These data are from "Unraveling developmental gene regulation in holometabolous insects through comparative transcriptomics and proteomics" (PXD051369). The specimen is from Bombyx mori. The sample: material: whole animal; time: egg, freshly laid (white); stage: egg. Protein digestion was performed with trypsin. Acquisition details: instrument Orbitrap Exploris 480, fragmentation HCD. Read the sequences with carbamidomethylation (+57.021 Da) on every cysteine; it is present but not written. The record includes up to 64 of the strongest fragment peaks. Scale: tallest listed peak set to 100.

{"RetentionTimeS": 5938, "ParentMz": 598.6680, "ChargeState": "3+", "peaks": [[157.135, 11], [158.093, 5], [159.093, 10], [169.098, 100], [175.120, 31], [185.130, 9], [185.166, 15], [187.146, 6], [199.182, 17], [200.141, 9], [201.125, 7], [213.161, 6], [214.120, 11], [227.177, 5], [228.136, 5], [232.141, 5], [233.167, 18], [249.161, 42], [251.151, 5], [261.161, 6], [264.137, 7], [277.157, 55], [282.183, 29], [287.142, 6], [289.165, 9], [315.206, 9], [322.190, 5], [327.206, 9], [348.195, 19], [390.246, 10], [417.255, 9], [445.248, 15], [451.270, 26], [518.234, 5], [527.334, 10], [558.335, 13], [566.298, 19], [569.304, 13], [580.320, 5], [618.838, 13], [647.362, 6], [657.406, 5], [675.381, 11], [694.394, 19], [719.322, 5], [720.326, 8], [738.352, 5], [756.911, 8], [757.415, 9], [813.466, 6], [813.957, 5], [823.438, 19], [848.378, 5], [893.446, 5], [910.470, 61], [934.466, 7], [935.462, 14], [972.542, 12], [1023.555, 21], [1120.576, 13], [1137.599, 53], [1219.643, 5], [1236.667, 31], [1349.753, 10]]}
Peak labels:
- internal AL-CO, 157.135
- y1-NH3, 158.093
- b2, 169.098
- y1, 175.120
- internal AL, 185.130
- internal LV-CO, 185.166
- internal NL-CO, 200.141
- internal LS, 201.125
- internal LV, 213.161
- internal VN, 214.120
- internal NL, 228.136
- internal LY-CO, 249.161
- internal LY, 277.157
- b3, 282.183
- internal LVN, 327.206
- internal ALY, 348.195
- a4, 417.255
- b4, 445.248
- y3, 451.270
- b5, 558.335
- y4, 566.298
- y9²⁺, 569.304
- y10²⁺, 618.838
- b6, 657.406
- y11²⁺, 675.381
- y5, 694.394
- y12²⁺, 756.911
- y12²⁺ iso1, 757.415
- y6, 823.438
- y7-NH3, 893.446
- y7, 910.470
- y8, 1023.555
- y9-NH3, 1120.576
- y9, 1137.599
- y10-NH3, 1219.643
- y10, 1236.667
- y11, 1349.753
Leading candidate: PALYLVNLSEKDYIR, 99%
Mods: none | Theoretical neutral mass: 1792.9723 Da | Matched intensity: 78% | Bonds covered: 12 of 14 | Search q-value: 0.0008 | Neutral mass: 1792.982 Da | Order not fixed by the main ion series: P1-A2, Y13-I14